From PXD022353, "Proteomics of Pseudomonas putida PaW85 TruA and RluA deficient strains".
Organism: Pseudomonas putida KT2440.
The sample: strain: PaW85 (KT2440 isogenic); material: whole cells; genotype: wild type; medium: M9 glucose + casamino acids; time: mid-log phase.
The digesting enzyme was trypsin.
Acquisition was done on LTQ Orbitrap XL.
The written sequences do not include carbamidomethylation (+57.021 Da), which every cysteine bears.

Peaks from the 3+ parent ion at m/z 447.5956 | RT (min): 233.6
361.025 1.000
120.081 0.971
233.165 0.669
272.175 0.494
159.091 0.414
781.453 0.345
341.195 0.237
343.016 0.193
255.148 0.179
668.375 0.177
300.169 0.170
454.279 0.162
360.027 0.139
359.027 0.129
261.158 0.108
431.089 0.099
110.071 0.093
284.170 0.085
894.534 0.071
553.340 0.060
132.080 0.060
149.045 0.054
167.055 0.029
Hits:
#1 FIWLLDVIGHK - confident, 99%
Mods: none | Theoretical neutral mass: 1339.7652 Da | Precursor mass error: -0.2 ppm | Explained intensity: 68% | Bonds covered: 8 of 10 | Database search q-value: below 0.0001 | Source protein: Sulfurtransferase (rhdA, Q88DC0) | Position in protein: 98-108 | Taxon: Pseudomonas putida | Observed mass: 1339.765 Da
Identified fragments: y2 +HK at 284.170; y3 +G at 341.195; y4 +I at 454.279; y5 +V at 553.340; y6 +D at 668.375; y7 +L at 781.453; y8 +L at 894.534; b2 +FI at 261.158; a2 at 233.165; internal IW-CO at 272.175; internal IW at 300.169; Imm-H at 110.071; Imm-F at 120.081; Imm-W at 159.091